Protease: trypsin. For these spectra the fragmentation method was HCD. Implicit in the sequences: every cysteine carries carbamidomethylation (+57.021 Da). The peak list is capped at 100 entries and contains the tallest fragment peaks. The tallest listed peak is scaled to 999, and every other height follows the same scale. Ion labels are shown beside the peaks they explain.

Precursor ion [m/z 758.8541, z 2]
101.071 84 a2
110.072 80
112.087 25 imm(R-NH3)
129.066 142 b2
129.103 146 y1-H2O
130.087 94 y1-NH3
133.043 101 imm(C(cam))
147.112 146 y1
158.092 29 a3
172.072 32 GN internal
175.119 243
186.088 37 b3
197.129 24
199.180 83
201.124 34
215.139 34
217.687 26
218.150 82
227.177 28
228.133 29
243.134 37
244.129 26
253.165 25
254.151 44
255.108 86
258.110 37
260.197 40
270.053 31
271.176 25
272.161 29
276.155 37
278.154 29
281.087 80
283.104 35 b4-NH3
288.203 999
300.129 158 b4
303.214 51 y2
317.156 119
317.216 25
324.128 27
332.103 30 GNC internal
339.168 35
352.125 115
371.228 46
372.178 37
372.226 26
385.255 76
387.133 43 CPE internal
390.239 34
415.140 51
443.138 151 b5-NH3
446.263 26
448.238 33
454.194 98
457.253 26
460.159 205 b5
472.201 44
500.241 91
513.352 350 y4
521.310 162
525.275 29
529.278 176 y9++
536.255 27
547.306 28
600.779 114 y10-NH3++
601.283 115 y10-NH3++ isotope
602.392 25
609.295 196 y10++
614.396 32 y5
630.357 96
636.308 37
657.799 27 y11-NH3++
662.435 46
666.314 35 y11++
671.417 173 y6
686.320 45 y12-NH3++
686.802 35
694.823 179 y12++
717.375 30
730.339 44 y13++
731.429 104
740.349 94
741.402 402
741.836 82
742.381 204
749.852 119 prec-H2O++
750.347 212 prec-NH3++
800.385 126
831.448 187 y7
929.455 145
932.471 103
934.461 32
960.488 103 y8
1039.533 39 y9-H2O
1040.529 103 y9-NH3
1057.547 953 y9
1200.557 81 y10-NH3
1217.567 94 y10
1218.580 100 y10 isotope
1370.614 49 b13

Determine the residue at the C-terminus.
Lysine (K).

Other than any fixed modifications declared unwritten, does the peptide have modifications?
No, nothing to report.

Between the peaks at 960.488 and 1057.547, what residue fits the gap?
It works out to 97.059, which fits proline (P) (residue mass 97.053).

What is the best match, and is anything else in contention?
GAGNCPECGTPLRK, near certain, 99%

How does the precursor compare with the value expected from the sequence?
The deviation from the calculated m/z of 758.8534 is +0.9 ppm.